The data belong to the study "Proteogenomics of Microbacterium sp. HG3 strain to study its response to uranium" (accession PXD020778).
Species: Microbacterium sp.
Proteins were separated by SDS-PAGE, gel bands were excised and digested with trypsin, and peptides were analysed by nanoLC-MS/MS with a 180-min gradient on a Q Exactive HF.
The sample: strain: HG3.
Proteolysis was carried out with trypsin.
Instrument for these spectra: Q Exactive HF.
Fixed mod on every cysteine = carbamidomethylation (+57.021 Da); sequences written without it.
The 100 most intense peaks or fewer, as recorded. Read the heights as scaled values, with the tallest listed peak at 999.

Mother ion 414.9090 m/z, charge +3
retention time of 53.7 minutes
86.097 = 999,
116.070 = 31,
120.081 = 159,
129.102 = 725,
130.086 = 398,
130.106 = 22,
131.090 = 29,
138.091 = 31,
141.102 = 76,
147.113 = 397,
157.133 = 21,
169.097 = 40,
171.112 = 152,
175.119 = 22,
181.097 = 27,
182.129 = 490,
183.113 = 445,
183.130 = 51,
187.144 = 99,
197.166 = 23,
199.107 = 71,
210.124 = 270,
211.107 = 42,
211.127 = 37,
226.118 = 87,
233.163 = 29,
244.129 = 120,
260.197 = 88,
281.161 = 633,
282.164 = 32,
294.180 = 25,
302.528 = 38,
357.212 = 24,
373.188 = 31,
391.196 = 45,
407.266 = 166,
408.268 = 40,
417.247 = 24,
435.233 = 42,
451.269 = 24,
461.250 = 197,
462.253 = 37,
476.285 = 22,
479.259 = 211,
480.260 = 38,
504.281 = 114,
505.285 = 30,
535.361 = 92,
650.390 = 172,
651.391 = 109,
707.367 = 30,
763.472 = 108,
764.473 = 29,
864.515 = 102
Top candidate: (pyro)-QVAPTLDKFLK
Chance of being right: 99%
PTMs: cyclisation to pyroglutamate on the N-terminus | Mass error: +2.6 ppm | Order not shown by the fragments: Q1-V2, A3-P4
Fragment annotation: 147.113 -> y1 | 260.197 -> y2 | 407.266 -> y3 | 535.361 -> y4 | 650.390 -> y5 | 763.472 -> y6 | 864.515 -> y7 | 211.107 -> b2 | 129.102 -> y1-H2O | 130.086 -> y1-NH3 | 183.113 -> a2 | 141.102 -> AP-CO internal | 169.097 -> AP internal | 171.112 -> VA internal | 181.097 -> PT-H2O internal | 199.107 -> PT internal | 244.129 -> DK internal | 357.212 -> LDK internal | 391.196 -> DKF internal | 504.281 -> LDKF internal | 86.097 -> immonium L/I | 120.081 -> immonium F | 130.106 -> y1-H2O isotope | 131.090 -> y1-NH3 isotope | 408.268 -> y3 isotope | 505.285 -> LDKF internal isotope | 651.391 -> y5 isotope | 764.473 -> y6 isotope